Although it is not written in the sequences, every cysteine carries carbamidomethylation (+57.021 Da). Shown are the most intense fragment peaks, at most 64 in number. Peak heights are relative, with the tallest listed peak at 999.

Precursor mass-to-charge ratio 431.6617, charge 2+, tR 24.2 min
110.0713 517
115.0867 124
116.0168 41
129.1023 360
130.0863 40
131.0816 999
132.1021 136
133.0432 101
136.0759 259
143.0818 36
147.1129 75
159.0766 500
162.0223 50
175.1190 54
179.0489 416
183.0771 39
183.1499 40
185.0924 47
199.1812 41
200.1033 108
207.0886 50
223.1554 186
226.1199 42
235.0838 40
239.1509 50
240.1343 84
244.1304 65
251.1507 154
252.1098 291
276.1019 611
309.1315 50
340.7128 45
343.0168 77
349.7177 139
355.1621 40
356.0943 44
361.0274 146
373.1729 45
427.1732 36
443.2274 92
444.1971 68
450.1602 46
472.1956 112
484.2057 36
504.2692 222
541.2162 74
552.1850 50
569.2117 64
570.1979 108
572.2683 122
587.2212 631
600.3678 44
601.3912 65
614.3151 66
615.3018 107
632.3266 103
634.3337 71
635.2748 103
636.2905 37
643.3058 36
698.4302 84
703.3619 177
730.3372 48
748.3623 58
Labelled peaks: 179.0489 y1 | 276.1019 y2 | 252.1098 b2 | 309.1315 b3 | 472.1956 b4 | 587.2212 b5 | 235.0838 b2-NH3 | 569.2117 b5-H2O | 570.1979 b5-NH3 | 444.1971 a4 | 450.1602 int. NGYD | 110.0713 imm H | 133.0432 imm C(cam) | 136.0759 imm Y
Candidates:
- HNGYDPC	0.95
Modified residues: only the fixed ones | Formula: C35H47N11O13S | Theoretical neutral mass: 861.3076 Da | Precursor mass error: +1.5 ppm | Bonds covered: 5 of 6 | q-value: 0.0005 | From protein: Creatine kinase U-type, mitochondrial (ckmt1, Q7ZUN7) | Protein positions: 131-137 | Taxon: Danio rerio | Specificity: one end was not made by the enzyme

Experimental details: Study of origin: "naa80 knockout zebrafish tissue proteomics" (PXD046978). Organism of origin: Danio rerio. Recorded for this sample: material: gut; genotype: wild type. Enzyme used for proteolysis: trypsin. Instrument: Orbitrap Exploris 480 (fragmentation by HCD).